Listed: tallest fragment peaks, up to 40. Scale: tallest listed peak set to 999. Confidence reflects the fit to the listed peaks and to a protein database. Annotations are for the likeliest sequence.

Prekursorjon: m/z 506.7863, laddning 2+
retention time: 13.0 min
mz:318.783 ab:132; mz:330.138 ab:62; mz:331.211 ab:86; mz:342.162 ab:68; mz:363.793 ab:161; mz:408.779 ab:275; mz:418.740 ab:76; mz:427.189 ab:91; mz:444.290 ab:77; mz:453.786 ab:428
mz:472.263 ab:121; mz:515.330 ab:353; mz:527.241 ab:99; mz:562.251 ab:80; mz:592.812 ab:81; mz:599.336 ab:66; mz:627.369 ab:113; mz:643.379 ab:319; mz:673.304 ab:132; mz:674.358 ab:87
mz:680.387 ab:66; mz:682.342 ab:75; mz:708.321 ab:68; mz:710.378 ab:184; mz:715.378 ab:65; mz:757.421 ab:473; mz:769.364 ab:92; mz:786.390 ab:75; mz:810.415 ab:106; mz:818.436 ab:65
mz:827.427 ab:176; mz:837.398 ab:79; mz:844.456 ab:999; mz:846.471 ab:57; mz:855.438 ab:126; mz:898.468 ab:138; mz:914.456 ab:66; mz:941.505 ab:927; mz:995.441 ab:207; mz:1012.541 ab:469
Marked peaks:
m/z 331.21: y3 +VGR
m/z 444.29: y4 +I
m/z 515.33: y5 +A
m/z 643.38: y6 +Q
m/z 757.42: y7 +N
m/z 844.46: y8 +S
m/z 941.51: y9 +P
m/z 682.34: b7
m/z 827.43: y8-NH3
m/z 1012.54: prec
m/z 330.14: int. SNQ
m/z 427.19: int. PSNQ
Call: APSNQAIVGR
Conf.: 0.90
PTMs: none
Monoisotopic mass: 1011.5461 Da
Intensity explained: 55%
Backbone bonds with an ion: 7 of 9
Observed mass: 1011.558 Da

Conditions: Peptides were produced with trypsin as the protease. Acquisition was done on timsTOF Pro.